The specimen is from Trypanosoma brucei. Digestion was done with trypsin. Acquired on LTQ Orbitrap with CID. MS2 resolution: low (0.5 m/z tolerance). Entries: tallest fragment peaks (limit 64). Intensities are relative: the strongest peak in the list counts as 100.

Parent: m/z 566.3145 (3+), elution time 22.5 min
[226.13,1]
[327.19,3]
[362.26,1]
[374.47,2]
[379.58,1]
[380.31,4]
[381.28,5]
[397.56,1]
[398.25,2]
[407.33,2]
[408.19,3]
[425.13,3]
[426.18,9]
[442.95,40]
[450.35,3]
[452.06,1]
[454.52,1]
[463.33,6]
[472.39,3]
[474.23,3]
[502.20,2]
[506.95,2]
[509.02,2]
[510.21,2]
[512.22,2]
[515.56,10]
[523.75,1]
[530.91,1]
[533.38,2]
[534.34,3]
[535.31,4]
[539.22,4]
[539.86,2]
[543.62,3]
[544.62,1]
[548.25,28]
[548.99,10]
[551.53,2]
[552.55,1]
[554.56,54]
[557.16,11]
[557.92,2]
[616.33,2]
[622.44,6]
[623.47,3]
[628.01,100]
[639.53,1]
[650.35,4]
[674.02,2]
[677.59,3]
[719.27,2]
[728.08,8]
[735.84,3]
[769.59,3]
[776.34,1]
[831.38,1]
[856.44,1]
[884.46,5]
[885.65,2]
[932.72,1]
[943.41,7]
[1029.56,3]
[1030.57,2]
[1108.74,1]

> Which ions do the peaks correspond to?
1029.56 y10 | 515.56 y10++ | 628.01 y12++ | 677.59 y13++ | 728.08 y14++ | 442.95 b4 | 327.19 b3-NH3 | 426.18 b4-NH3 | 650.35 b6-H2O | 1030.57 y10 13C

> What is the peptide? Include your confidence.
QNTVPQPTSKLEGVAK (very strong)

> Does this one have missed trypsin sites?
1 in total, after K10.

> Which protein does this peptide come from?
Transketolase (Tb08.11J15.550, Q57YL8), residues 520 to 535.

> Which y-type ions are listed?
y10, y12, y13 and y14.

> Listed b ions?
b4.